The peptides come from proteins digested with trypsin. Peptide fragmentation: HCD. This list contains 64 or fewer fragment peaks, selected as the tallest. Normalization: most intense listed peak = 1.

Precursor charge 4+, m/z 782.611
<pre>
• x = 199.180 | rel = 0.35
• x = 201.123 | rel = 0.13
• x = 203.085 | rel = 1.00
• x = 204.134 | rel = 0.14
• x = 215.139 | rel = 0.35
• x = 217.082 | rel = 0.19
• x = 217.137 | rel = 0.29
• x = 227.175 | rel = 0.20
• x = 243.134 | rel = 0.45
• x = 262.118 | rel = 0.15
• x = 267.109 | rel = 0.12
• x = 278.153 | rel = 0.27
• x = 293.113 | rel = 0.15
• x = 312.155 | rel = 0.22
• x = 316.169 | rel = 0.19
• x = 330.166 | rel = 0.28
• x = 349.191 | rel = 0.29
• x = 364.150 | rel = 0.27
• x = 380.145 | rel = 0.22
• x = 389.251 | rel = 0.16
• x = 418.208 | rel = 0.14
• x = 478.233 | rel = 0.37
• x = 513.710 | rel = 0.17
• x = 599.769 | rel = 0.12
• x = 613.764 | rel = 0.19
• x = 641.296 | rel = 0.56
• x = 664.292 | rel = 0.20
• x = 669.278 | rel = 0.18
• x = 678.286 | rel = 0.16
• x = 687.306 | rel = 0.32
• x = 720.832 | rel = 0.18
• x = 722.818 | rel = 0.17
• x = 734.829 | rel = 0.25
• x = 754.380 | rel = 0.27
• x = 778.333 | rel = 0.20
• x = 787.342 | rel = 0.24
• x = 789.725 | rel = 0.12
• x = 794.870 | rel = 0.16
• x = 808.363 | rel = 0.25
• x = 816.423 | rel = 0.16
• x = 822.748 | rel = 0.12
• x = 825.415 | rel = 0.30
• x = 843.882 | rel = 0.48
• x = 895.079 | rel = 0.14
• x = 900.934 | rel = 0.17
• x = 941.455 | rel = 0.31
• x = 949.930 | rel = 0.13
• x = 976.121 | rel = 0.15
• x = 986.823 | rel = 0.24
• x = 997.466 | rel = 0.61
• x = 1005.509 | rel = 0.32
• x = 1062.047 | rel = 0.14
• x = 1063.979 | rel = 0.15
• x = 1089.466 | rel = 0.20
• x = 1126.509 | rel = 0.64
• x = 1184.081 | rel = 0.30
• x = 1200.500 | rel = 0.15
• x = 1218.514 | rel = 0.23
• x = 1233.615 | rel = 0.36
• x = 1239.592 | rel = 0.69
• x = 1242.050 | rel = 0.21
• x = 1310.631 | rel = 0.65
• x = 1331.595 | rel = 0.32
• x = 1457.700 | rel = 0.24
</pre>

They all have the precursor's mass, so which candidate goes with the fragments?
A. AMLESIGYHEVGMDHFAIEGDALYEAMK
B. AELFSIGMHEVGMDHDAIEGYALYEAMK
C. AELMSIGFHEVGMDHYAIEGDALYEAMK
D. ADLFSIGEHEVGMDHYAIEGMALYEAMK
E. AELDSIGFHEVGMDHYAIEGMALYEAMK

Answer: A

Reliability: 99%
Labelled peaks: 203.085 [b2], 1239.592 [y11], 1310.631 [y12], 1126.509 [y10], 997.466 [y9], 641.296 [y5], 478.233 [y4], 825.415 [y7], 349.191 [y3], 330.166 [int. LES], 278.153 [y2], 754.380 [y6], 364.150 [int. YEA], 1457.700 [y13], 312.155 [int. LES-H2O], 1242.050 [y22(2+)], 316.169 [b3], 720.832 [y13-NH3(2+)], 895.079 [y24(3+)]